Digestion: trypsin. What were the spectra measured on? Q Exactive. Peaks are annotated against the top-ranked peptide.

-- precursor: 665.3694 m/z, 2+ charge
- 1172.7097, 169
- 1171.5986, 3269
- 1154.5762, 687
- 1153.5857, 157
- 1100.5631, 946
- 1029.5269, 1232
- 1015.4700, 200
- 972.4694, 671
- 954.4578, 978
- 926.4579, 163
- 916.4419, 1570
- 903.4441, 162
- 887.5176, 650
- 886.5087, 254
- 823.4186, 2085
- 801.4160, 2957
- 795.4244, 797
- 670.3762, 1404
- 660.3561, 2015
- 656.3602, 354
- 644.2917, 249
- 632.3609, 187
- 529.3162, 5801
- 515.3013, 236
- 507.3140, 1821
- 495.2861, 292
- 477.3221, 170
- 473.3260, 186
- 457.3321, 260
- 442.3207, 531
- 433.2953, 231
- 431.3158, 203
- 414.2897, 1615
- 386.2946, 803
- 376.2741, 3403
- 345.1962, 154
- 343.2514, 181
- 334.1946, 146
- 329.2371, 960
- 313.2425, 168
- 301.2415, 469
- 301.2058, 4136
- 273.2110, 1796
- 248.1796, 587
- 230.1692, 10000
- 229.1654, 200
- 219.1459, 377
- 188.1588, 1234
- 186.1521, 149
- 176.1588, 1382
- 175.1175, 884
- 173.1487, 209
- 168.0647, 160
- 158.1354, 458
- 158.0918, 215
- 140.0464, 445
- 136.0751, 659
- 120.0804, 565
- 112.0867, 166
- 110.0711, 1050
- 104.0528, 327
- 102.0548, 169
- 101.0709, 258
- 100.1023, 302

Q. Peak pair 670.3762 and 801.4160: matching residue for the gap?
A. It works out to 131.0398, which fits methionine (M) (residue mass 131.0405).

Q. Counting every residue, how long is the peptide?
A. The peptide has 7 residues.

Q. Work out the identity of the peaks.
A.
m/z 104.0528: imm M
m/z 136.0751: imm Y
m/z 230.1692: tag ion
m/z 273.2110: a1
m/z 301.2058: b1
m/z 376.2741: y1
m/z 386.2946: a2
m/z 414.2897: b2
m/z 507.3140: y2
m/z 529.3162: b3
m/z 632.3609: a4
m/z 656.3602: parent-18^2
m/z 660.3561: b4
m/z 670.3762: y3
m/z 795.4244: a5
m/z 801.4160: y4
m/z 823.4186: b5
m/z 916.4419: y5
m/z 926.4579: a6
m/z 954.4578: b6
m/z 1029.5269: y6

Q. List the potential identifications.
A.
1. (+229.16)-AIDMYMK(+229.16) (very high)

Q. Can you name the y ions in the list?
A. y1, y2, y3, y4, y5 and y6.

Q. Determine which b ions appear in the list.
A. b1, b2, b3, b4, b5 and b6.